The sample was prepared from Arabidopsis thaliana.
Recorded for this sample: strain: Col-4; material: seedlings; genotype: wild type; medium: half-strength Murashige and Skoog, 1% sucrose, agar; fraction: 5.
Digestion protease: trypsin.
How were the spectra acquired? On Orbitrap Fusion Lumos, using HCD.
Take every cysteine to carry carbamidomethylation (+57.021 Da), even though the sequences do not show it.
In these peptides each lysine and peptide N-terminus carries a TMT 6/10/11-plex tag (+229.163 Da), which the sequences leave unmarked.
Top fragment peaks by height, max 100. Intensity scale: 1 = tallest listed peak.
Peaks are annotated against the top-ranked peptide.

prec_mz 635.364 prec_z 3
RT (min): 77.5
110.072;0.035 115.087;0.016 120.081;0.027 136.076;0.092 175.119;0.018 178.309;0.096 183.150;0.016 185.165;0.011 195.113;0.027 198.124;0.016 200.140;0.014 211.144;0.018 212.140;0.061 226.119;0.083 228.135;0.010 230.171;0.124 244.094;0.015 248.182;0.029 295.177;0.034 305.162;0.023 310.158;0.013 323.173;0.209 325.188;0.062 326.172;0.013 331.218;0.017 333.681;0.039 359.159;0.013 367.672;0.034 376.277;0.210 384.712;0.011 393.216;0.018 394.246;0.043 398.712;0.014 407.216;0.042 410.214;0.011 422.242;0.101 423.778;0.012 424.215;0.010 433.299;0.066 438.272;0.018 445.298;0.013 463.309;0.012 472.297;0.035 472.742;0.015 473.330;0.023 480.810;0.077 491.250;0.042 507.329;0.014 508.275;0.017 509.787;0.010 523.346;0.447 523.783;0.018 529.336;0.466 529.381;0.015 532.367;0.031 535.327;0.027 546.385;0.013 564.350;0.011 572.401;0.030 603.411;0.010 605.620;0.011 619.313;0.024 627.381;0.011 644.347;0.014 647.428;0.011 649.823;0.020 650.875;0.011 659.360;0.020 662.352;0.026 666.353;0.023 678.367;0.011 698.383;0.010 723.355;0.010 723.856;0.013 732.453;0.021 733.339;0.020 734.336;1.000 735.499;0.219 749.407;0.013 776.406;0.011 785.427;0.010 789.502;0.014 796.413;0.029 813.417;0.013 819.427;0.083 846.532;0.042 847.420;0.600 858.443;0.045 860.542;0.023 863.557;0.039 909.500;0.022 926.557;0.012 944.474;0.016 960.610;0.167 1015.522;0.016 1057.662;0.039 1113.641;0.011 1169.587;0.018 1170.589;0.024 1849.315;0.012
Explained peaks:
376.277 y1 +K
523.346 y2 +F
735.499 y4 +VI
863.557 y5 +Q
960.610 y6 +P
480.810 y6++
1057.662 y7 +P
529.336 y7++
331.218 b1 +T
491.250 b2 +C
619.313 b3 +Q
734.336 b4 +D
847.420 b5 +I
944.474 b6 +P
1169.587 b8 +PQ
846.532 y5-NH3
472.297 y6-NH3++
819.427 a5
183.150 IP-CO internal
195.113 PP internal
198.124 PQ-CO internal
200.140 QV-CO internal
211.144 IP internal
226.119 PQ internal
228.135 QV internal
244.094 QD internal
323.173 PPQ internal
325.188 PQV internal
326.172 DIP internal
422.242 PPQV internal
438.272 PQVI internal
535.327 PPQVI internal
120.081 imm(F)
230.171 whole tag
1170.589 b8 iso1
Best match: TCQDIPPQVIFK
Posterior probability: 99%
Mods: only the fixed ones | Formula: C81[13C]8H144N18[15N]2O23S | Bond coverage: 10 of 11 | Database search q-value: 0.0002 | Precursor neutral mass: 1903.070 Da